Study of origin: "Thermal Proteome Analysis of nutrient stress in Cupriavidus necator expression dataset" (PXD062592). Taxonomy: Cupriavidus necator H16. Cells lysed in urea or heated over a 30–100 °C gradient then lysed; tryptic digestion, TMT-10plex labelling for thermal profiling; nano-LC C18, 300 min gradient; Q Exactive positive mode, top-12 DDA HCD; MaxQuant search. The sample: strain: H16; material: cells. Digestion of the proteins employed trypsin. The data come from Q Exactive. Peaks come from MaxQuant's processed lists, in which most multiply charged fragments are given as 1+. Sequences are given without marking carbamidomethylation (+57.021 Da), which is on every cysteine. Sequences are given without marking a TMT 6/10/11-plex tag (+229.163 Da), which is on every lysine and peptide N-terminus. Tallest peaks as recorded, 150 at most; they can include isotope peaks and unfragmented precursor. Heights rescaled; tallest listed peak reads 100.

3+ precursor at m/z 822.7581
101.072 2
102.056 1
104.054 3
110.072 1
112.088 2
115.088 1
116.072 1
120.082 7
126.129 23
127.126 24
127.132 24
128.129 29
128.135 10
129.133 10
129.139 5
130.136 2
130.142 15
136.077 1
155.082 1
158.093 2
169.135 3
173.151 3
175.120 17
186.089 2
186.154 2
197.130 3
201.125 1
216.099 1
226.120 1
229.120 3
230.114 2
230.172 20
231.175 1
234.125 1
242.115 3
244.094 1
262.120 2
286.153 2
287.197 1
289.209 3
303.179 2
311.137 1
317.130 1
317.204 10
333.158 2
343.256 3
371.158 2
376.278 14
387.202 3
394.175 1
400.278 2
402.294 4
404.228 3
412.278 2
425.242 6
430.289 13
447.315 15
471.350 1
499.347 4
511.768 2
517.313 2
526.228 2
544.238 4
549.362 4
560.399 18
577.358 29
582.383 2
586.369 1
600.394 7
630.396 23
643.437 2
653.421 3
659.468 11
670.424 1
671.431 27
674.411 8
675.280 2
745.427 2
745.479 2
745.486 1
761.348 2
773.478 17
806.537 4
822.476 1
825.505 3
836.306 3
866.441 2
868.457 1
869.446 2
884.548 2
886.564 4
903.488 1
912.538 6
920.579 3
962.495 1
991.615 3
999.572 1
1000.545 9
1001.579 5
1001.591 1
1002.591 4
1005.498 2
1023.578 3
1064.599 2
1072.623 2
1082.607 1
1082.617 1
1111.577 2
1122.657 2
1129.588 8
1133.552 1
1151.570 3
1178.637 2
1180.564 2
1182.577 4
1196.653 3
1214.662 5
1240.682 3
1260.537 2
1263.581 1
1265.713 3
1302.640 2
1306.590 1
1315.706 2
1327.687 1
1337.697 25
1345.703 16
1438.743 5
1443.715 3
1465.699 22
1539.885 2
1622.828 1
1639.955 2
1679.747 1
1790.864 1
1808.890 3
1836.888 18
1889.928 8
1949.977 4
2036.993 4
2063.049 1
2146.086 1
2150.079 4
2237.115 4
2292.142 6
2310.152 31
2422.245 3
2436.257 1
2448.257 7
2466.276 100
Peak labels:
  175.120 y1 +R
  303.179 y2 +Q
  404.228 y3 +T
  517.313 y4 +L
  630.396 y5 +L
  745.427 y6 +D
  903.488 y8 +SA
  1000.545 y9 +P
  1129.588 y10 +E
  1465.699 y14
  1889.928 y18
  2036.993 y19 +F
  2150.079 y20 +L
  317.204 b1 +S
  430.289 b2 +L
  577.358 b3 +F
  674.411 b4 +P
  773.478 b5 +V
  886.564 b6 +I
  1001.591 b7 +D
  1072.623 b8 +A
  1337.697 b11 +AGD(na)
  1836.888 b16
  1949.977 b17 +L
  2063.049 b18 +L
  158.093 y1-NH3
  286.153 y2-NH3
  387.202 y3-NH3
  1111.577 y10-H2O
  1306.590 y12-NH3
  412.278 b2-H2O
  2146.086 b19-H2O
  289.209 a1
  402.294 a2
  549.362 a3
  745.486 a5
  1808.890 a16
  2466.276 parent
  371.158 PSAD internal
  425.242 PVID internal
  101.072 Imm-Q
  102.056 Imm-E
  112.088 Imm-R-NH3
  120.082 Imm-F
  230.172 tag ion
  126.129 reporter
  127.126 reporter
  127.132 reporter
  128.129 reporter
  128.135 reporter
  129.133 reporter
  129.139 reporter
  130.136 reporter
  130.142 reporter
  231.175 tag ion iso1
Candidates, best first:
1) SLFPVIDAAGDEPSADLLTQR + a sodium ion in place of a proton (+21.982 Da) (site open) (prob. 45%)
2) SIFPVIDAAGDEPSADLLTQR plus a sodium ion in place of a proton (+21.982 Da), site not determined (prob. 45%)
The I/L forms fit the peaks equally well.
Observed mass: 2465.252 Da